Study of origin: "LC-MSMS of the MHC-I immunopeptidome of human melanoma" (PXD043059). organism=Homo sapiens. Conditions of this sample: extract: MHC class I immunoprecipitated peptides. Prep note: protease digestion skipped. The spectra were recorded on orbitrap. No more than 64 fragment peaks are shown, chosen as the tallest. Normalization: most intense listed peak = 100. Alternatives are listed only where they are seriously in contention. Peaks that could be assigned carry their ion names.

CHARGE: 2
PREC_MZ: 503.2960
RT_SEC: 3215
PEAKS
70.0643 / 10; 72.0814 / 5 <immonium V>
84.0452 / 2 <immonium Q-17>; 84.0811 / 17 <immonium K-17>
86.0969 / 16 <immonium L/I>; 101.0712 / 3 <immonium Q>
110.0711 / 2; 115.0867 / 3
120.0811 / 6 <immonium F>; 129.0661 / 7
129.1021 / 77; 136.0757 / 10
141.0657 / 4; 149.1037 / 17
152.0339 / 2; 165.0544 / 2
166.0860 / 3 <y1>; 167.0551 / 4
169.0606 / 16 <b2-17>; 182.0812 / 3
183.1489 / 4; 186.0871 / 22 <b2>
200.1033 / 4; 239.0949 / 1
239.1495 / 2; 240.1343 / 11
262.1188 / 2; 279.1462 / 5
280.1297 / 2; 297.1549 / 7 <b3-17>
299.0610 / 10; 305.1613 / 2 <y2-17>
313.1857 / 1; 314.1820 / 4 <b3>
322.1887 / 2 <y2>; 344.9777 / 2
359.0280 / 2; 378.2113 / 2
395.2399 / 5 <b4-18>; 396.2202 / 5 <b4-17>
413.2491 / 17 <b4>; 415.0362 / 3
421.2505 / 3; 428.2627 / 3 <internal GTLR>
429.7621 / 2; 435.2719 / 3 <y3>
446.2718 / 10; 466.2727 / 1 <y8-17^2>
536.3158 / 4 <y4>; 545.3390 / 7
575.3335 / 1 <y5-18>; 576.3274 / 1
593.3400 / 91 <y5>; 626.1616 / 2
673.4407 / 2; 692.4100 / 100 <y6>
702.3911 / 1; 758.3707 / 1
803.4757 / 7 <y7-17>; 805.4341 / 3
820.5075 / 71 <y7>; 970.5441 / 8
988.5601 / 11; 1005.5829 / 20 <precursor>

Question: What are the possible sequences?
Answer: GQKVGTLRF
Certainty: secure, 99%

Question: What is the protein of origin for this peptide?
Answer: CAP-Gly domain-containing linker protein 4 (CLIP4, Q8N3C7), residues 293 to 301.

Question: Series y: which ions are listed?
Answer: y1, y2, y3, y4, y5, y6 and y7.